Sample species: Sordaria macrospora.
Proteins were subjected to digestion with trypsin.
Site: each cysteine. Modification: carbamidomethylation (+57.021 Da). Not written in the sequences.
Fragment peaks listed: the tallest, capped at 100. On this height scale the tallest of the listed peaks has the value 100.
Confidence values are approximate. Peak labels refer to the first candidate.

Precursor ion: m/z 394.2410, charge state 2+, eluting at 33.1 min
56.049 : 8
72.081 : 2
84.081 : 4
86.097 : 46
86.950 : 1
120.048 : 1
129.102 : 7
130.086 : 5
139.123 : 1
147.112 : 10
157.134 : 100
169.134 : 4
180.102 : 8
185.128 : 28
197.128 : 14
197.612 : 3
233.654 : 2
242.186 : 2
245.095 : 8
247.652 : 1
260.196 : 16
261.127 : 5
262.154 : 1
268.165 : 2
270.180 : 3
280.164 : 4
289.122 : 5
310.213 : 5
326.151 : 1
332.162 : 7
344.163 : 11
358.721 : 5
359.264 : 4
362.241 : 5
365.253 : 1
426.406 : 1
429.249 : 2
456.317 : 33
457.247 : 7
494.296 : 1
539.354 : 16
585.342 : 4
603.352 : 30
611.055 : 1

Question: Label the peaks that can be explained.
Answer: imm V (72.08), imm K-17 (84.08), imm L/I (86.10), y(1)-18 (129.10), y(1)-17 (130.09), y(1) (147.11), a(2) (157.13), internal-PV-28 (169.13), b(2) (185.13), internal-PV (197.13), y(2)-18 (242.19), internal-M[+15.9949]P (245.10), y(2) (260.20), internal-IM[+15.9949] (261.13), b(3)-64 (268.17), internal-PVI (310.21), b(3) (332.16), internal-M[+15.9949]PV (344.16), y(6)^2 (358.72), y(3) (359.26), prec-64^2 (362.24), y(4) (456.32), internal-IM[+15.9949]PV (457.25), y(5)-64 (539.35), y(5) (603.35)

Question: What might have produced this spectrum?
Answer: AIM[+15.9949]PVIK
Match confidence: very high

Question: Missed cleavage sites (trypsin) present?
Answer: No.